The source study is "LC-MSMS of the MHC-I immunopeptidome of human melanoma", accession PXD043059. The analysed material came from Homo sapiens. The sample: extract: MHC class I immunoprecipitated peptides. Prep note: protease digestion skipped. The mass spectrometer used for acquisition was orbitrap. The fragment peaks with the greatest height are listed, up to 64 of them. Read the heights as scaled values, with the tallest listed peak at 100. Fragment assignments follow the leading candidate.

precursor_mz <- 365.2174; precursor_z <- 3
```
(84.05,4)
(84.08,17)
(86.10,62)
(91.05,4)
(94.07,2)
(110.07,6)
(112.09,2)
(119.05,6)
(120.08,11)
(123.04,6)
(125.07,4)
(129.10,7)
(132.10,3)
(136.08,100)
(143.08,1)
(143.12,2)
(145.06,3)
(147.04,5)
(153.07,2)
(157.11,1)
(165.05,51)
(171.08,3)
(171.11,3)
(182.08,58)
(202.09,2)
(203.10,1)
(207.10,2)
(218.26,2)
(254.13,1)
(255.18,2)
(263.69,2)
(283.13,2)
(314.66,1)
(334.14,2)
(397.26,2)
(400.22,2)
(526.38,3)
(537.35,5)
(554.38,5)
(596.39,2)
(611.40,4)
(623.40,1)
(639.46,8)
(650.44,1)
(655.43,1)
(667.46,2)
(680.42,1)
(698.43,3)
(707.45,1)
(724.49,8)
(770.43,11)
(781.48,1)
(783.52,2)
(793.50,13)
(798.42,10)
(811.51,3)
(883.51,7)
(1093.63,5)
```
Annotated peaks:
182.08: y1
283.13: y2
554.38: b5
667.46: b6
724.49: b7
811.51: b8
537.35: b5-NH3
650.44: b6-NH3
793.50: b8-H2O
397.26: b8-H2O^2
526.38: a5
783.52: a8
1093.63: prec
143.12: int. AV-CO
145.06: int. GS
171.11: int. AV
84.08: immonium K-NH3
86.10: immonium L/I
112.09: immonium R-NH3
136.08: immonium Y
Peptide call: KVRAVIGSTY
P(correct): 99%
Runners-up: n/a
Formula: C49H84N14O14 | Monoisotopic mass: 1092.6291 Da | Explained intensity: 62% | Cleavages seen: 5 of 9 | Species: Homo sapiens | Neutral mass: 1092.630 Da